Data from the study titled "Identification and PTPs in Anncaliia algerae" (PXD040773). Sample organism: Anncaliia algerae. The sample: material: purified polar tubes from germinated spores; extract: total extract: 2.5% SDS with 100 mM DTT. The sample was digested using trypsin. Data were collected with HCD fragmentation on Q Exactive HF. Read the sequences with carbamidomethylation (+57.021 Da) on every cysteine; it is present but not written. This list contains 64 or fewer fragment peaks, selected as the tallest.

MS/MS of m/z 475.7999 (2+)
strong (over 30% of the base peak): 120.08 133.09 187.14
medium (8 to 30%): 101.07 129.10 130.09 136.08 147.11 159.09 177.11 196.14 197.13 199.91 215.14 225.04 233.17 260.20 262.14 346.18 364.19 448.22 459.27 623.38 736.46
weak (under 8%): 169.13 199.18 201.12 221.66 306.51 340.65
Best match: TLLYSLIK
Match probability: 98%
Mods: none; Elemental formula: C46H79N9O12; Theoretical neutral mass: 949.5848 Da; Error: +0.4 ppm; Cleavages seen: 3 of 7; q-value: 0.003; Protein match: AAA+ ATPase domain-containing protein (H312_00460, A0A059F504); Residues: 48-55; Protein's organism: Anncaliia algerae; Stretches of unproven order: T1-L2, L3-L6
Identified fragments: 147.11 [y1+] | 260.20 [y2+] | 736.46 [y6+] | 215.14 [b2+] | 129.10 [y1-H2O+] | 130.09 [y1-NH3+] | 197.13 [b2-H2O+] | 187.14 [a2+] | 346.18 [int. LYS-H2O] | 364.19 [int. LYS] | 136.08 [imm(Y)]